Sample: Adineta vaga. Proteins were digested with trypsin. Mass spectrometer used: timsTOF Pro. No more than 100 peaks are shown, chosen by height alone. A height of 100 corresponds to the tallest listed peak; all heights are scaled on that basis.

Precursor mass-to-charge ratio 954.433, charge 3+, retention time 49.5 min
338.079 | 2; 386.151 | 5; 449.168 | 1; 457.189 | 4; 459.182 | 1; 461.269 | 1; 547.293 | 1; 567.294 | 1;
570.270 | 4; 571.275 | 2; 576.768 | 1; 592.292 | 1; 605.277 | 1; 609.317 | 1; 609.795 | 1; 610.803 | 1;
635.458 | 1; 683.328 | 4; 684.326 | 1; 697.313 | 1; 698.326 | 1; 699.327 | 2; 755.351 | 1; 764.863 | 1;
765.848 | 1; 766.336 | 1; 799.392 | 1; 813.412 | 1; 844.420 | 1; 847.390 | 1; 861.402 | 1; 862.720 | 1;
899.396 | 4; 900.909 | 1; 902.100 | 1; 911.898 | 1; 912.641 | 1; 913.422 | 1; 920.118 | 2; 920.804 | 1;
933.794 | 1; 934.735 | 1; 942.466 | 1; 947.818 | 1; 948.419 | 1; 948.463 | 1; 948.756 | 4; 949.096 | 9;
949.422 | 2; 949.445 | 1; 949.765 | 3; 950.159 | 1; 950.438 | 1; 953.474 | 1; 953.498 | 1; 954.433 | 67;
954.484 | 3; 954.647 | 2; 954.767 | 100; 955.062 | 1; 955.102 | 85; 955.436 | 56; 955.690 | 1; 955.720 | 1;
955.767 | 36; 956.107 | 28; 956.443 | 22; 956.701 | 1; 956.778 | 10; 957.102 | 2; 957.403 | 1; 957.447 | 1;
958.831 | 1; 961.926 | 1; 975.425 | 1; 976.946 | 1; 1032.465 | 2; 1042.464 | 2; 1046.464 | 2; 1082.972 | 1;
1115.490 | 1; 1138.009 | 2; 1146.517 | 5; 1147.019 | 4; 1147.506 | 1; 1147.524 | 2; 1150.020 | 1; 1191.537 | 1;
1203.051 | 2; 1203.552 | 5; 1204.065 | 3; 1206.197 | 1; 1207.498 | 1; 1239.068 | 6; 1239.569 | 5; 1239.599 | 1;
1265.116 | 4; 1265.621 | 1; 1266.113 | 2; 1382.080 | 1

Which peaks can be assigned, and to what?
b3 386.151
b4 457.189
b5 570.270
b5 iso1 571.275
y10-H2O^2 576.768
y5 592.292
b11^2 609.795
b12^2 683.328
b6 698.326
y6 755.351
b13^2 764.863
b7 799.392
y15^2 899.396
y8 913.422
parent-H2O^3 948.419
parent-NH3^3 948.756
parent-NH3^3 iso1 949.096
parent-NH3^3 iso2 949.422
parent-NH3^3 iso3 949.765
parent^3 954.433
parent^3 iso1 954.767
parent^3 iso2 955.102
parent^3 iso3 955.436
y9 1042.464
b9-H2O 1046.464
y19-NH3^2 1138.009
y19^2 1146.517
y19^2 iso1 1147.019
y19^2 iso2 1147.524
y20^2 1203.051
y20^2 iso1 1203.552

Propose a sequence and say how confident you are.
C[+57.0215]PQAIQTQHPGFYYQESAYQSMAR - 98%

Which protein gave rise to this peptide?
Trafficking protein particle complex subunit 11 domain-containing protein (EDS130_LOCUS1412, A0A813XF91, Adineta ricciae), residues 337 to 360 (shared; other genes: 1).

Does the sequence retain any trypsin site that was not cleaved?
No site was missed.

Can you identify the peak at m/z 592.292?
The ion y5 gives the peak at m/z 592.292; it corresponds to the last 5 residues (QSMAR), charge 1+.

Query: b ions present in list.
b3, b4, b5, b6, b7, b11, b12 and b13.